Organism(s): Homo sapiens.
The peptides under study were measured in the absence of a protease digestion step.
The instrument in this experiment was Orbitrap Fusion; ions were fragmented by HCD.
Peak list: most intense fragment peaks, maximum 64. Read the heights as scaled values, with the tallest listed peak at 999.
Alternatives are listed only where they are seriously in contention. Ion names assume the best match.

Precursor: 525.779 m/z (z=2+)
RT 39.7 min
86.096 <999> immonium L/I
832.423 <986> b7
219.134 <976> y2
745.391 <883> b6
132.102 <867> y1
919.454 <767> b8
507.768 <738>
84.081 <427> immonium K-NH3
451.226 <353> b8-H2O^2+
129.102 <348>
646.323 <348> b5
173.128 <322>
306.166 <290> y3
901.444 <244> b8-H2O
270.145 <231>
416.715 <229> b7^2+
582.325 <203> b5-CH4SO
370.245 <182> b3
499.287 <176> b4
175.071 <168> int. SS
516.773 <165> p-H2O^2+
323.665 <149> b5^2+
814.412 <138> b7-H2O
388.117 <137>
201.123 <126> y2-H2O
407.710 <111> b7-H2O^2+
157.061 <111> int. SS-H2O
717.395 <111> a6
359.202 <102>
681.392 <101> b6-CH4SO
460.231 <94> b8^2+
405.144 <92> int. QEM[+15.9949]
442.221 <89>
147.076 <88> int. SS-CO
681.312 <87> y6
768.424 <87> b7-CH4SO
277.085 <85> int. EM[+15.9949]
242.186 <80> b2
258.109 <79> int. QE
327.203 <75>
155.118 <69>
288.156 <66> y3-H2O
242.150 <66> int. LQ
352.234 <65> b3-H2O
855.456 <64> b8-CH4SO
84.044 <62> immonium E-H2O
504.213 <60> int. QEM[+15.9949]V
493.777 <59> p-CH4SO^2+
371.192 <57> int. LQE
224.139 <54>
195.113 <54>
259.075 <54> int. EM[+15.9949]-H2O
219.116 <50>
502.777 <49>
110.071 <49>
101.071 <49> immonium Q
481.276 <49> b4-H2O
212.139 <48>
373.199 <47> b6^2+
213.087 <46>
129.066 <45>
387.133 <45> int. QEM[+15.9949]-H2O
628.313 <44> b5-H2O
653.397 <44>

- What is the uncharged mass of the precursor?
  1049.543 Da, i.e. (m/z − 1.00728) × 2.

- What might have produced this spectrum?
  1. KLQEM[+15.9949]VSSI (very high, 99%)

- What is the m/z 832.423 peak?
  m/z: 832.423 | Ion: b7 | Description: the first 7 residues (KLQEMVS), charge 1+

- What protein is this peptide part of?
  Deubiquitinating protein VCPIP1 (VCPIP1, Q96JH7), residues 1108 to 1116.